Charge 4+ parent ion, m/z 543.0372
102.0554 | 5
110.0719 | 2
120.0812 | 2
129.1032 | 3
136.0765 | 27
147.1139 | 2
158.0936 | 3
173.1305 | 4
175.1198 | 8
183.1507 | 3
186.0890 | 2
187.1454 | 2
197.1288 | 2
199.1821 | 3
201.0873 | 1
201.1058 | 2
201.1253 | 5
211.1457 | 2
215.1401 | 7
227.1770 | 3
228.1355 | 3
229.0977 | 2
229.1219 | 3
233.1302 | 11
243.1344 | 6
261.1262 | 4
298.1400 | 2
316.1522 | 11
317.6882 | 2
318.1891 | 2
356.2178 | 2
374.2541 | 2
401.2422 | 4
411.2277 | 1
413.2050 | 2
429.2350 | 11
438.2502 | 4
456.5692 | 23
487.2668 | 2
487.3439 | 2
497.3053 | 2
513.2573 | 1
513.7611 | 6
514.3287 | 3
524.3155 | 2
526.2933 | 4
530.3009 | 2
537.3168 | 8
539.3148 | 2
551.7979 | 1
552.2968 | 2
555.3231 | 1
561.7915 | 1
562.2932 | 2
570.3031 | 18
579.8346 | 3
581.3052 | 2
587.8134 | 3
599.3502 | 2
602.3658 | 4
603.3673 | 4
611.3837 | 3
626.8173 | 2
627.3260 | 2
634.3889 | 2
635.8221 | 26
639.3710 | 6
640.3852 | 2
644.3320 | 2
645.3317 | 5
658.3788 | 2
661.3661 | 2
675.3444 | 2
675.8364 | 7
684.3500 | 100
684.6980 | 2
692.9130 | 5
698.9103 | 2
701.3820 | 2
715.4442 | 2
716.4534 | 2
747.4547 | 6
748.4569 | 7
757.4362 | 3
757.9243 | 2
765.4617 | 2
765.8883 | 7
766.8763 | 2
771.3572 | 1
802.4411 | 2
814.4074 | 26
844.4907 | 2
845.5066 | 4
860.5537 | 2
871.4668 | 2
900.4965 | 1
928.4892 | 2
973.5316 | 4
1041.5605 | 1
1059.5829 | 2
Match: LSDLLPYPMIVREEGSGHR [99%]
Mods: none; Intensity explained: 67%; Measured neutral mass: 2168.120 Da; Stretches of unproven order: L1-S2, V11-E14, G15-H18
Peak assignments:
175.1198	y1
513.2573	y5
513.7611	y9^2
570.3031	y10^2
635.8221	y11^2
684.3500	y12^2
456.5692	y12^3
765.8883	y13^2
814.4074	y14^2
201.1253	b2
316.1522	b3
429.2350	b4
639.3710	b6
802.4411	b7
158.0936	y1-NH3
561.7915	y10-NH3^2
626.8173	y11-H2O^2
675.3444	y12-H2O^2
675.8364	y12-NH3^2
298.1400	b3-H2O
411.2277	b4-H2O
524.3155	b5-H2O
173.1305	a2
401.2422	a4
611.3837	a6
183.1507	LP-CO internal
199.1821	LL-CO internal
211.1457	LP internal
227.1770	LL internal
229.1219	DL internal
233.1302	PY-CO internal
261.1262	PY internal
102.0554	E immonium
110.0719	H immonium
136.0765	Y immonium
562.2932	y10-NH3^2 M+1
Further peaks fit a co-eluting peptide: EIGRVPLLNAEEEIDLAKR [z=4] - b2 243.1344, y3 374.2541, y5 602.3658, b7 765.4617, y7 844.4907, y8 973.5316

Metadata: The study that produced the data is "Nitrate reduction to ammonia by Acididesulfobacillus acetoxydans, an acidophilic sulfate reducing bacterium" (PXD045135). Source species: Acididesulfobacillus acetoxydans. Recorded for this sample: strain: DSM 29876; material: cells; medium: anoxic basal medium with glycerol and yeast extract; time: mid-exponential phase; treatment: nitrate as electron acceptor (20 mM nitrate). The enzyme used for digestion was trypsin. Acquisition details: instrument Orbitrap Exploris 480, fragmentation HCD.